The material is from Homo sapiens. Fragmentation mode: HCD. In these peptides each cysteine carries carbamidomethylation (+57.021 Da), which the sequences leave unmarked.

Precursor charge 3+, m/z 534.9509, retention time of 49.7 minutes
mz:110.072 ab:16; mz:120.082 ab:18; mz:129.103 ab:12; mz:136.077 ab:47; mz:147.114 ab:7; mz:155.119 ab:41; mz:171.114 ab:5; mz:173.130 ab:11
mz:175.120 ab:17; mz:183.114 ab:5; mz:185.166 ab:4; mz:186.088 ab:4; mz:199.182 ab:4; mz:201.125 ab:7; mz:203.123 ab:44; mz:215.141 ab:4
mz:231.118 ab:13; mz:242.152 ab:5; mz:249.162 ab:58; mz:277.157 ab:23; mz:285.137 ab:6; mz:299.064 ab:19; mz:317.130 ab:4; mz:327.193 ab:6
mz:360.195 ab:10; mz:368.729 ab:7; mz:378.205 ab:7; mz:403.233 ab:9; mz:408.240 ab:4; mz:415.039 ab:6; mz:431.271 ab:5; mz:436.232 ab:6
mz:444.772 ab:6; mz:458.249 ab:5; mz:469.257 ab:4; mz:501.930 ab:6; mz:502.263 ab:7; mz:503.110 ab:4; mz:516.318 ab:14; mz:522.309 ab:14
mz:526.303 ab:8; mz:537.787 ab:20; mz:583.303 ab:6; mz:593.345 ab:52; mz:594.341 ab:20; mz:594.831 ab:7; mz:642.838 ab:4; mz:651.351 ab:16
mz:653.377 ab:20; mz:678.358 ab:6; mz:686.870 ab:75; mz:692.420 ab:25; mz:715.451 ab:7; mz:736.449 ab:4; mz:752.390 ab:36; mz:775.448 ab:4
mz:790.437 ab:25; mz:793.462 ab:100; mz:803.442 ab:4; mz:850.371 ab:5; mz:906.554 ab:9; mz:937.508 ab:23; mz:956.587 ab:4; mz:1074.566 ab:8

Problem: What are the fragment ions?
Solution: [(686.870, "y11²⁺"), (203.123, "a2"), (752.390, "y12²⁺"), (790.437, "y6"), (937.508, "y7"), (537.787, "y8²⁺"), (653.377, "y5"), (120.082, "imm. F"), (175.120, "y1"), (110.072, "imm. H"), (651.351, "y10²⁺"), (516.318, "y4"), (231.118, "b2"), (403.233, "y3"), (1074.566, "y8"), (502.263, "y12³⁺ 13C"), (436.232, "int. ANLH"), (501.930, "y12³⁺"), (327.193, "y5²⁺"), (678.358, "y11-NH3²⁺"), (458.249, "y11³⁺"), (642.838, "y10-NH3²⁺"), (317.130, "int. MAN"), (469.257, "y7²⁺")]

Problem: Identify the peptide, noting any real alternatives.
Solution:
1. VMANLHFHHLVER [near certain]